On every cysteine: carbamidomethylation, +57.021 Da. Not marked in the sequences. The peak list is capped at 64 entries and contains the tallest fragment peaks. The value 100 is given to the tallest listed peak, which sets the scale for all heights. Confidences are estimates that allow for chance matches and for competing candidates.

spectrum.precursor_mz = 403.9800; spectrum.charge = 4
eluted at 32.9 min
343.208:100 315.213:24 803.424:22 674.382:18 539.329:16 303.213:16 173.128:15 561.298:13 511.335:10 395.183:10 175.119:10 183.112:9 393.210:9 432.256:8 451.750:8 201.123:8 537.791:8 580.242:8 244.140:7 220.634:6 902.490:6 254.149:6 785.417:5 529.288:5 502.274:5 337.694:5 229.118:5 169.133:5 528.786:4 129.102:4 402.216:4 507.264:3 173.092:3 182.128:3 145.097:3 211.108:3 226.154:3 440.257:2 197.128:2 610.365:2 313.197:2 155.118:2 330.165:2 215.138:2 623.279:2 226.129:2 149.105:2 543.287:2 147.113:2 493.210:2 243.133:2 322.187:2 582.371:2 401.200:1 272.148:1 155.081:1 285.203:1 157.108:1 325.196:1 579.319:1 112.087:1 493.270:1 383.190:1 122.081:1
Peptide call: RSVPVATVELEEKR (confidence 0.99)
Formula: C69H121N21O23 | Precursor error: -2.2 ppm | Intensity explained: 88% | Cleavages seen: 12 of 13 | From protein: RNA polymerase II elongation factor ELL3 (ELL3, Q9HB65) | Organism: Homo sapiens
Peaks accounted for: 112.087 imm R-17; 145.097 int. AT-28; 155.081 int. AT-18; 157.108 y1-18; 169.133 int. VP-28; 173.092 int. AT; 173.128 int. TV-28; 175.119 y1; 183.112 int. TV-18; 197.128 int. VP; 201.123 int. TV; 211.108 int. VE-18; 215.138 int. EL-28; 220.634 b4^2+; 226.129 b2-18; 229.118 int. VE; 243.133 int. EL; 244.140 b2; 272.148 y4-18^2+; 285.203 y2-18; 303.213 y2; 315.213 a3; 325.196 b3-18; 330.165 int. TVE; 337.694 y5^2+; 343.208 b3; 393.210 y6-18^2+; 401.200 int. ATVE; 402.216 y6^2+; 432.256 y3; 440.257 b4; 451.750 y7^2+; 493.270 y8-18^2+; 502.274 y8^2+; 511.335 a5; 528.786 y9-18^2+; 529.288 y9-18^2+ isotope; 537.791 y9^2+; 539.329 b5; 543.287 y4-18; 561.298 y4; 582.371 a6; 610.365 b6; 674.382 y5; 785.417 y6-18; 803.424 y6; 902.490 y7

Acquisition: The sample derives from Homo sapiens. The protease here was trypsin. The data were collected using HCD fragmentation.